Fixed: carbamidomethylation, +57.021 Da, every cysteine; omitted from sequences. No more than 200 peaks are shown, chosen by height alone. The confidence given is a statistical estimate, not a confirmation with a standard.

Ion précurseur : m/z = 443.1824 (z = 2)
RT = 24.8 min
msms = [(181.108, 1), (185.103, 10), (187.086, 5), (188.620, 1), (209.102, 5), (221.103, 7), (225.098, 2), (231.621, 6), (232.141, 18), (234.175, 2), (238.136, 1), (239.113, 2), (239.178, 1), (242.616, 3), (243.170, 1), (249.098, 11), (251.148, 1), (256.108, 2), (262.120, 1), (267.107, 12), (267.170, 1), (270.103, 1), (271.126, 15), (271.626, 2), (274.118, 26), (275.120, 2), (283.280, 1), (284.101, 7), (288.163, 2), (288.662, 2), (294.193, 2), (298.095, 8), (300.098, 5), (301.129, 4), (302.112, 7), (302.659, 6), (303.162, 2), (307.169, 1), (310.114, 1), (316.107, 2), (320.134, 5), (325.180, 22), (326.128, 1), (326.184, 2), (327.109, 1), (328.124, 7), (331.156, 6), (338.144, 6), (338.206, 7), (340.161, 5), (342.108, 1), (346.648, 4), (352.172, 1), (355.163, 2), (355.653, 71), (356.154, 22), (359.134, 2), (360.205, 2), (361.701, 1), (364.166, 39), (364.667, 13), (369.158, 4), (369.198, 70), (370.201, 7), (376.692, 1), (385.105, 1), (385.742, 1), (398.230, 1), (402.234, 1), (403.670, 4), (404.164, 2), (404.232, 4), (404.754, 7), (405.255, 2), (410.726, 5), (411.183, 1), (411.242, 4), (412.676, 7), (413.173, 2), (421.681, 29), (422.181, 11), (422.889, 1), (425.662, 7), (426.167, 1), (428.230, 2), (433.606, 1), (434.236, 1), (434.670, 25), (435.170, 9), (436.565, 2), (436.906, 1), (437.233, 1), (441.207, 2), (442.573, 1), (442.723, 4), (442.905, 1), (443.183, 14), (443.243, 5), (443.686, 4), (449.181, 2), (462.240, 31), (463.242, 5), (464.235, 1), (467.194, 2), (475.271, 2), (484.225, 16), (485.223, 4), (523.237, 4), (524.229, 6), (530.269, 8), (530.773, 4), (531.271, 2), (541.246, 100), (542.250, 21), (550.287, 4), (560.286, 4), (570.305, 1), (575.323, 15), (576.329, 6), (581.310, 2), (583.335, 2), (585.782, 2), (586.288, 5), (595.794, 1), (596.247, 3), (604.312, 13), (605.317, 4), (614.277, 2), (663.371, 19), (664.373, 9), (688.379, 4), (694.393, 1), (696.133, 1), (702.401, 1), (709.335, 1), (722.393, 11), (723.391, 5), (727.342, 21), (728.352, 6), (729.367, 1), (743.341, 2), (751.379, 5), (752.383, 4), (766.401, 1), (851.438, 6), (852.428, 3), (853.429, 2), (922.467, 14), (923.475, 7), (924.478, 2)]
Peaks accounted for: y2 (232.14), y4++ (242.62), y5-H2O++ (262.12), y5++ (271.13), y5++ isotope (271.63), internal GDH (310.11), b2-H2O (327.11), y3-NH3 (352.17), y6-H2O++ (355.16), y6-NH3++ (355.65), y6-NH3++ isotope (356.15), internal WGD (359.13), y6++ (364.17), y6++ isotope (364.67), y3 (369.20), y3 isotope (370.20), precursor-NH3++ (434.67), precursor-NH3++ isotope (435.17), precursor++ (443.18), precursor++ isotope (443.69), y4-NH3 (467.19), y4 (484.23), y5-H2O (523.24), y5 (541.25), y5 isotope (542.25)
Sequences that fit: {"[+43.0058]-DWGDHGR": 0.99}
PTMs: carbamylation on the N-terminus | Theoretical neutral mass: 884.3525 Da | Error: -2.6 ppm | Share of listed intensity explained: 44% | Cleavages seen: 5 of 6 | From protein: Scaffold attachment factor B1 (SAFB, Q15424) | Measured neutral mass: 884.350 Da | Residues whose order the peaks leave open: G6-R7

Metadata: Taxon: Homo sapiens. The sample: strain: BT-474; material: cultured breast cancer cells; extract: full proteome, hydrophilic strong anion exchange fractionation; fraction: 17. Enzyme: trypsin. Ion dissociation was performed by HCD.